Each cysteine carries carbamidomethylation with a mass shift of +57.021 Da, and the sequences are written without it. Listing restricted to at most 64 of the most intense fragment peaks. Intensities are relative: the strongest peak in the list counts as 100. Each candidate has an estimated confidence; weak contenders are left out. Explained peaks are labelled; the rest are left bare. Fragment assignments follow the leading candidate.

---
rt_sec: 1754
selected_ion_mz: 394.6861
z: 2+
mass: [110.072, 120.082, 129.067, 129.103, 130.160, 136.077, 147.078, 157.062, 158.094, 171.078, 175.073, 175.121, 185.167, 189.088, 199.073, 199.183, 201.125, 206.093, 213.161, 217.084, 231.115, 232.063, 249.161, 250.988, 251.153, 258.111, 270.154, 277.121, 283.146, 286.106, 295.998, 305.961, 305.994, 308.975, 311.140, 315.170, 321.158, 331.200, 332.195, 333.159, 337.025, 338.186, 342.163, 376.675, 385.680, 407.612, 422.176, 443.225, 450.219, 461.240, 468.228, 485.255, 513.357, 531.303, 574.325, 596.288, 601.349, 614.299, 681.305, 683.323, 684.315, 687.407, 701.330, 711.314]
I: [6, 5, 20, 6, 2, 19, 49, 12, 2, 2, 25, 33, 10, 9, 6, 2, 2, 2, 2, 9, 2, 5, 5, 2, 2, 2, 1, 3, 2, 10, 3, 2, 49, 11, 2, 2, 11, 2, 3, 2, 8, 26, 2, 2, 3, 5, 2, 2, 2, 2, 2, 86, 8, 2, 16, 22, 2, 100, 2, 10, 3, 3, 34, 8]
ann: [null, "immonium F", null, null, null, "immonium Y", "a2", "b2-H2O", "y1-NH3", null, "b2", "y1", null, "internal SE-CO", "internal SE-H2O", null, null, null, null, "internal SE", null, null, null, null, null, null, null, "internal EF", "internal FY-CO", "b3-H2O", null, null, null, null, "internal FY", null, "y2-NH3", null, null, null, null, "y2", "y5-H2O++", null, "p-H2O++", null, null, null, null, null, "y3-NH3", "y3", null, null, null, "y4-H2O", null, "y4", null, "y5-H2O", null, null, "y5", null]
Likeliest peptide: SSEFYR
Certainty: 99%
Also possible: none
Modifications: none
Formula: C35H49N9O12
Calculated monoisotopic mass: 787.3501 Da
Precursor mass error: +9.6 ppm
Bonds covered: 5 of 5

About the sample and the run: The sample was taken from Homo sapiens. The sample was digested using trypsin. The spectra were recorded with HCD fragmentation.